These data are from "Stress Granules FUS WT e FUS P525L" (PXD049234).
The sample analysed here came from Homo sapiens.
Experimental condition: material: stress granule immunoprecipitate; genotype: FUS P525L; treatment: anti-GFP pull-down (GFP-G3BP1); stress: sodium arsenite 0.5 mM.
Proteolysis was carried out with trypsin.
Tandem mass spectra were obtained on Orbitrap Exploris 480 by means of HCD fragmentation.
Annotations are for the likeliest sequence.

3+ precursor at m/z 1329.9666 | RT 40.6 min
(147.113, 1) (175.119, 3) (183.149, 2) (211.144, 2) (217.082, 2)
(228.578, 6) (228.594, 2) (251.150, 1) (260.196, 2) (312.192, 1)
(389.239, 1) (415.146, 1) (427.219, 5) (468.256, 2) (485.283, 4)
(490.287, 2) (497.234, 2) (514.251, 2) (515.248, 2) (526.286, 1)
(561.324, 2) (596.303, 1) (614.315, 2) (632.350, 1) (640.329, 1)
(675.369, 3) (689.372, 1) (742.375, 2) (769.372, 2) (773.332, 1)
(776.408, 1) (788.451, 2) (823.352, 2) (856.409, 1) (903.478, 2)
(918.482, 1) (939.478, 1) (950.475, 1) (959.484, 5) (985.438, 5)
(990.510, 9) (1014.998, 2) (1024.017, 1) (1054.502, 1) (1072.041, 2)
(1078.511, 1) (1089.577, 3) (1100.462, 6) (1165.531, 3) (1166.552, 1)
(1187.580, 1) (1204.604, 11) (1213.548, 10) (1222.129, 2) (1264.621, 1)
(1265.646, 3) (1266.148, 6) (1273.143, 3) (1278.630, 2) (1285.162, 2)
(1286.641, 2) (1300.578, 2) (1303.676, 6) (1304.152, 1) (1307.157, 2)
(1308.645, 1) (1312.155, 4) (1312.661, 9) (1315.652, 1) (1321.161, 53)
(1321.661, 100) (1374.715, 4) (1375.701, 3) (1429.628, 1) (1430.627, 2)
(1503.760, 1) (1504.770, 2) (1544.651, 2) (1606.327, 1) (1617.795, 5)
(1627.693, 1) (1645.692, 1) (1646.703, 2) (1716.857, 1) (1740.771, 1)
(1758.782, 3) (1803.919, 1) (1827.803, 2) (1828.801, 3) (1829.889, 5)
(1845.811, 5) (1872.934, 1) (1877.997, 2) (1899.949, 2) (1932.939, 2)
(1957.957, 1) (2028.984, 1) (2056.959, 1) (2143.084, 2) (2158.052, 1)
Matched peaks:
147.113 → y1
260.196 → y2
389.239 → y3
490.287 → y4
561.324 → y5
675.369 → y6
788.451 → y7
903.478 → y8
990.510 → y9
1089.577 → y10
1204.604 → y11
1303.676 → y12
1374.715 → y13
1503.760 → y14
1617.795 → y15
1716.857 → y16
1932.939 → y18
2143.084 → y20
1072.041 → y20^2
251.150 → b2
985.438 → b8
1100.462 → b9
1213.548 → b10
1300.578 → b11
1429.628 → b12
1544.651 → b13
1645.692 → b14
823.352 → b14^2
1758.782 → b15
1845.811 → b16
1187.580 → y11-NH3
1286.641 → y12-NH3
2028.984 → y19-NH3
1014.998 → y19-NH3^2
1627.693 → b14-H2O
1740.771 → b15-H2O
1827.803 → b16-H2O
1828.801 → b16-NH3
312.192 → internal-PIT
427.219 → internal-PITD
526.286 → internal-PITDV
640.329 → internal-PITDVN
1430.627 → b12 iso1
1504.770 → y14 iso1
1646.703 → b14 iso1
Match: HLYNEDNVDISEDTLSPITDVNEAVDVSDLNATEIK (confident, 99%)
Modified residues: none
Chemical formula: C169H267N43O68
Theoretical neutral mass: 3986.8757 Da
Bonds covered: 27 of 35
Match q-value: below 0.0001
Source protein: Centrosomal protein of 44 kDa (CEP44, Q9C0F1)
Location: 177-212
Residues the ladder does not order: H1-L2, Y3-V8, P17-I18, T19-D20